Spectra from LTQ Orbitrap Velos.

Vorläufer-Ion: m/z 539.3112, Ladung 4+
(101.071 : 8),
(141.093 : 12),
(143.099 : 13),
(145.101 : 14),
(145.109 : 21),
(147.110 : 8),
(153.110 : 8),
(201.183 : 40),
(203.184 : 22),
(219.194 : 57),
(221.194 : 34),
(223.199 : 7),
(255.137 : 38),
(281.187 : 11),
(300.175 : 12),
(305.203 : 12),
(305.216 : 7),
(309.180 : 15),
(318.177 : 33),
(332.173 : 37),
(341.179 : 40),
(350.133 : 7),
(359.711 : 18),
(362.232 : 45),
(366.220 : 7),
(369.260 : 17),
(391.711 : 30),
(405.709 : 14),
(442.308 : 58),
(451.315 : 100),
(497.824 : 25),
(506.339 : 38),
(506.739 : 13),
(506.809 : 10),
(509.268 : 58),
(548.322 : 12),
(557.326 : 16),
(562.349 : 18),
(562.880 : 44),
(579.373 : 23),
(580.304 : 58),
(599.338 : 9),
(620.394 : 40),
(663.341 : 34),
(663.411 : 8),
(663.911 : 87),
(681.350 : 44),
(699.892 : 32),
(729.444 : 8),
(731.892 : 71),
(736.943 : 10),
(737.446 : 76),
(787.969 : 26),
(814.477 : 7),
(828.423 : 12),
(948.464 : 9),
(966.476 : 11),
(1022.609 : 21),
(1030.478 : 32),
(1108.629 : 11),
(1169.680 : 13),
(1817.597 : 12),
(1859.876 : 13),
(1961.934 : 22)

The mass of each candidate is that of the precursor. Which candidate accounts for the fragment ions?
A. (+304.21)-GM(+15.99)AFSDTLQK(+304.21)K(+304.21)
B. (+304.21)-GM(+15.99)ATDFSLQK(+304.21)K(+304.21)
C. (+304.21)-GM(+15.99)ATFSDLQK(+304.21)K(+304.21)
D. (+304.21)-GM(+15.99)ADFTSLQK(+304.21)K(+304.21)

Candidate C, (+304.21)-GM(+15.99)ATFSDLQK(+304.21)K(+304.21).

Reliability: very high, 99%
Marked peaks: 451.32 [y1]; 442.31 [y2++]; 506.34 [y3++]; 562.88 [y4++]; 620.39 [y5++]; 663.91 [y6++]; 737.45 [y7++]; 787.97 [y8++]; 362.23 [b1]; 509.27 [b2]; 580.30 [b3]; 681.35 [b4]; 828.42 [b5]; 1030.48 [b7]; 497.82 [y3-NH3++]; 814.48 [y9-H2O++]; 663.34 [b4-H2O]; 966.48 [b7-CH4SO]; 350.13 [int. FSD]; 101.07 [immonium Q]; 305.22 [whole tag]